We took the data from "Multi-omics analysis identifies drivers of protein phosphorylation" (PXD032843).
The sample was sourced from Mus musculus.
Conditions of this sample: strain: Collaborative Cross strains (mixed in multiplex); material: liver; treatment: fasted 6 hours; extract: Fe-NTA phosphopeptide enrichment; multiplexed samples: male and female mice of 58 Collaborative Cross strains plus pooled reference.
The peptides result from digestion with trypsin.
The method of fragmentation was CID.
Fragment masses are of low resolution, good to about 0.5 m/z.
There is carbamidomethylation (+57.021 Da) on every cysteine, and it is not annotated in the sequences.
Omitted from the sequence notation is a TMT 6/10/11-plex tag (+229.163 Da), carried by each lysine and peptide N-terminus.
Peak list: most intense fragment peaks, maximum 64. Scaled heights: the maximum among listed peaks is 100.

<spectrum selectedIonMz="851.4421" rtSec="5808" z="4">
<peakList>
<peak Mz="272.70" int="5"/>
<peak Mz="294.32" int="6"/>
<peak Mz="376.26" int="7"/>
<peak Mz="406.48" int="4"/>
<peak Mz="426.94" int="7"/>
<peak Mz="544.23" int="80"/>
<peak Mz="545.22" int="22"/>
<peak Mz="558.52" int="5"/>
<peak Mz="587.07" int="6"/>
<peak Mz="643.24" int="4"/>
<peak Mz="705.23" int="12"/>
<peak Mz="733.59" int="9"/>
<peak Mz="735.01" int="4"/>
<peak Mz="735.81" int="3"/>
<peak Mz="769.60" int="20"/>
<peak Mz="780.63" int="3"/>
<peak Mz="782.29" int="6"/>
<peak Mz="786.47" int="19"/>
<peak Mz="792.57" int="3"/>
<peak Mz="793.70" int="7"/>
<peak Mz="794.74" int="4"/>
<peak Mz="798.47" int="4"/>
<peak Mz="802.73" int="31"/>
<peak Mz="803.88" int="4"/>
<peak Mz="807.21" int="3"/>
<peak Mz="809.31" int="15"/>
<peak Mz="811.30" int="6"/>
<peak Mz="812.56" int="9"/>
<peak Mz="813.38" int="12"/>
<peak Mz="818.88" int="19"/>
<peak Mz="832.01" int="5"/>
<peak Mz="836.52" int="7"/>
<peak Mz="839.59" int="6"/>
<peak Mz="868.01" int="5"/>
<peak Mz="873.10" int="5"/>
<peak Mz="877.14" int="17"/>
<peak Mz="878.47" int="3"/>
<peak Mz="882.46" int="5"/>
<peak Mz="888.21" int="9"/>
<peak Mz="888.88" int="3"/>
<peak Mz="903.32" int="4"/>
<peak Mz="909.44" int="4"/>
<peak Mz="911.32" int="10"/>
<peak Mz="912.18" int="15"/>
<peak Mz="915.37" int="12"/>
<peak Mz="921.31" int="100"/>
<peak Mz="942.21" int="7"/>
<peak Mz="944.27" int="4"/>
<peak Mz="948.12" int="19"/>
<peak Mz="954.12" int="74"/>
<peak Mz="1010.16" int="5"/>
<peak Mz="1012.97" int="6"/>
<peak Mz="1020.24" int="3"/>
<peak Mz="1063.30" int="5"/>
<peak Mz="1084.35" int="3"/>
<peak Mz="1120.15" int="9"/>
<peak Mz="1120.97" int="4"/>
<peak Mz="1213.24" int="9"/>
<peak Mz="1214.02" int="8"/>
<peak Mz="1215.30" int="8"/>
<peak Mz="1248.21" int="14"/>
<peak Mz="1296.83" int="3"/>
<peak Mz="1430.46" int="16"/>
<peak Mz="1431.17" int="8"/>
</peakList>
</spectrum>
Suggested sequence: KPPAPPS[+79.9663]PVQSQSPSTNWS[+79.9663]PAVPAK, 0.90
Modifications: phosphorylation on S7 and phosphorylation on S19
Molecular formula: C139[13C]12H241N34[15N]3O47P2
Calculated monoisotopic mass: 3401.7394 Da
Fragment matches:
m/z 376.26: y1
m/z 544.23: y3
m/z 272.70: y3 2+
m/z 643.24: y4
m/z 406.48: y6 2+
m/z 294.32: b1 2+
m/z 426.94: b4 2+
m/z 705.23: b9 2+
m/z 769.60: b10 2+
m/z 813.38: b11 2+
m/z 877.14: b12 2+
m/z 1063.30: b16 2+
m/z 1120.15: b17 2+
m/z 1213.24: b18 2+
m/z 1430.46: b22 2+
m/z 733.59: y12-H3PO4 2+
m/z 558.52: b7-H3PO4 2+
m/z 868.01: b12-H2O 2+
m/z 545.22: y3 13C